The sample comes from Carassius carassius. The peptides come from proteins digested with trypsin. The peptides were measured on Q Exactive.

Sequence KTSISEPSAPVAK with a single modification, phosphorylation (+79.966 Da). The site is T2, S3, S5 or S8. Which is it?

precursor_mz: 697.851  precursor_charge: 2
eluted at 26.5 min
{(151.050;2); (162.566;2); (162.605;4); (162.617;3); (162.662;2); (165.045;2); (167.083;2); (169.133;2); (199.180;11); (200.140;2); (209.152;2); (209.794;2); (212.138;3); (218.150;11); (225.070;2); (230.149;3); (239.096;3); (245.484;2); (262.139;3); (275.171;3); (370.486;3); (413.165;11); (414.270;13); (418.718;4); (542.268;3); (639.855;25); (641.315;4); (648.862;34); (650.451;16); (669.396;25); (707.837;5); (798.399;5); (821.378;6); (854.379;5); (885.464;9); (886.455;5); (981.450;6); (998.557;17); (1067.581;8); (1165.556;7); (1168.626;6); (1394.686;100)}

With the modification on S3 there is a fit to b2 at 230.149 and y11 at 1165.556; with it on T2 there is not. Compatible with y9 at 885.464 and y10 at 998.557: S3. Not compatible: S5. Take y7 at 669.396, y9 at 885.464 and y10 at 998.557: this evidence fits S3 and not S8. The position is S3, as in KTS(ph)ISEPSAPVAK.

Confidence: 0.95
Identified fragments:
1394.686: parent
648.862: parent-H3PO4 2+
669.396: y7
998.557: y10
414.270: y4
218.150: y2
885.464: y9
1067.581: y11-H3PO4
1165.556: y11
1168.626: y12-H3PO4
230.149: b2
212.138: b2-H2O
200.140: y2-H2O